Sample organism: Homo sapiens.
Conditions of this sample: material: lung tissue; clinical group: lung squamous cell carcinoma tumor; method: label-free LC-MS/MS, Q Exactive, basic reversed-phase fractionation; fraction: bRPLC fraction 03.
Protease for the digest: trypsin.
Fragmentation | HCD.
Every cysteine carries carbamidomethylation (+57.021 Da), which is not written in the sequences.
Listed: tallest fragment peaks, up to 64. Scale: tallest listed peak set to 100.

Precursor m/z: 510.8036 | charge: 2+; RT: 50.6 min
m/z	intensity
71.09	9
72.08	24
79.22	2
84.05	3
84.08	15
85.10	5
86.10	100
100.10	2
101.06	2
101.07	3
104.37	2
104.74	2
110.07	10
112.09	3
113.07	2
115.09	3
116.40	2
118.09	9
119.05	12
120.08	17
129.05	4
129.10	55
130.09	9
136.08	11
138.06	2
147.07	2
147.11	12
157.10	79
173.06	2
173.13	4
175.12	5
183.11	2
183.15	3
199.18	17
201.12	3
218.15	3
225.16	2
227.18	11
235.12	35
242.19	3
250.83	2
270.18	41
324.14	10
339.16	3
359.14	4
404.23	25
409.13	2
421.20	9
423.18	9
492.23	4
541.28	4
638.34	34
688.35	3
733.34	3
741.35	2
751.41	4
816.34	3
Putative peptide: (+43.01)-LLLPHWAK
Conf.: confident
Modifications: carbamylation on the N-terminus | Formula: C50H77N13O10 | Monoisotopic mass: 1019.5916 Da | Precursor error: +1.0 ppm | Intensity explained: 73% | Measured neutral mass: 1019.593 Da | Order not shown by the fragments: none
What each peak is: 84.08: imm(K-NH3) | 86.10: imm(L/I) | 110.07: imm(H) | 129.10: a1 | 130.09: y1-NH3 | 147.11: y1 | 157.10: b1 | 199.18: int LL-CO | 201.12: y2-NH3 | 218.15: y2 | 227.18: int LL | 235.12: int PH | 242.19: a2 | 270.18: b2 | 324.14: int HW | 404.23: y3 | 421.20: int PHW | 492.23: int PHWA | 541.28: y4 | 638.34: y5